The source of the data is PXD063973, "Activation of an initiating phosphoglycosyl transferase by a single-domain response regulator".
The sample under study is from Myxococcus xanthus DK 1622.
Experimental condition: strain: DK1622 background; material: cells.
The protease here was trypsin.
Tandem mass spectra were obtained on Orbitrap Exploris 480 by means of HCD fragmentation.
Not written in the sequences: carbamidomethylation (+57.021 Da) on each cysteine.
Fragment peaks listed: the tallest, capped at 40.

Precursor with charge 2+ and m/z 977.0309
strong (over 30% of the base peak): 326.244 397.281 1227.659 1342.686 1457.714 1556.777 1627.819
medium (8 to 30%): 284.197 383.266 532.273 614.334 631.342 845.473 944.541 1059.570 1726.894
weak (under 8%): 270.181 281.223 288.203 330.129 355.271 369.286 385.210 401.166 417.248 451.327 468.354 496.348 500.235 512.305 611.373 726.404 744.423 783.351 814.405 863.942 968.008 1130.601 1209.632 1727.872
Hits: {"ILVAVDDPADVTLVDELR": "99%"}
Modified residues: none | Matched intensity: 94% | Cleavages seen: 15 of 17 | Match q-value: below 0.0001 | Species: Myxococcus xanthus | Order taken from the database: L17-R18
Annotation: 270.181 = int(VAV), 284.197 = int(LVA), 288.203 = y2, 326.244 = b3, 330.129 = int(VDD), 369.286 = a4, 383.266 = int(LVAV), 385.210 = int(VAVD), 397.281 = b4, 401.166 = int(AVDD), 417.248 = y3, 468.354 = a5, 496.348 = b5, 532.273 = y4, 611.373 = b6, 614.334 = y11++, 631.342 = y5, 726.404 = b7, 744.423 = y6, 814.405 = y15++, 845.473 = y7, 863.942 = y16++, 944.541 = y8, 1059.570 = y9, 1130.601 = y10, 1209.632 = b12, 1227.659 = y11, 1342.686 = y12, 1457.714 = y13, 1556.777 = y14, 1627.819 = y15, 1726.894 = y16